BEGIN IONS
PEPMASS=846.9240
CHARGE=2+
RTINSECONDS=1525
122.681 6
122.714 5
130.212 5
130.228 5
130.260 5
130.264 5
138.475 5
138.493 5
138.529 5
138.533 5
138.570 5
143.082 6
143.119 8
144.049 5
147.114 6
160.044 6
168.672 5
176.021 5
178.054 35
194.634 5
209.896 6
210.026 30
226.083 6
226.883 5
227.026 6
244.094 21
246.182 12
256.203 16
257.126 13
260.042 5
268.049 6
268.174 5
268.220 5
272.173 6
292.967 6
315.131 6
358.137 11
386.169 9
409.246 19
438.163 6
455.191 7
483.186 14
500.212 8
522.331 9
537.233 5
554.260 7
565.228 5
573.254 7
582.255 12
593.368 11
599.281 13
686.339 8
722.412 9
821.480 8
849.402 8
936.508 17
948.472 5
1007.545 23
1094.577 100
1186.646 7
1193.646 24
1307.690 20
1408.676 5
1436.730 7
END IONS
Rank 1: AANENVSADVEALYVK (confidence 99%)
Mods: none; Elemental formula: C73H117N19O27; Theoretical neutral mass: 1691.8366 Da; Explained intensity: 57%; Cleavages seen: 14 of 15; Species: Kuenenia stuttgartiensis; Neutral mass: 1691.833 Da; Specificity: one end was not made by the enzyme; Residues the ladder does not order: none
What each peak is: 147.11 y1 +K | 246.18 y2 +V | 409.25 y3 +Y | 522.33 y4 +L | 593.37 y5 +A | 722.41 y6 +E | 821.48 y7 +V | 936.51 y8 +D | 1007.55 y9 +A | 1094.58 y10 +S | 1193.65 y11 +V | 1307.69 y12 +N | 1436.73 y13 +E | 143.08 b2 +AA | 257.13 b3 +N | 386.17 b4 +E | 500.21 b5 +N | 599.28 b6 +V | 483.19 b5-NH3 | 582.26 b6-NH3 | 226.08 internal NE-H2O | 244.09 internal NE | 315.13 internal ANE | 358.14 internal NEN

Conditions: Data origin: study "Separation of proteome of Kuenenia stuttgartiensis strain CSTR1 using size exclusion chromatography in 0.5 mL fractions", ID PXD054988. The sample originates from Candidatus Kuenenia stuttgartensis. Digestion protease: trypsin. For these measurements the instrument was Orbitrap Fusion and fragmentation was done by HCD.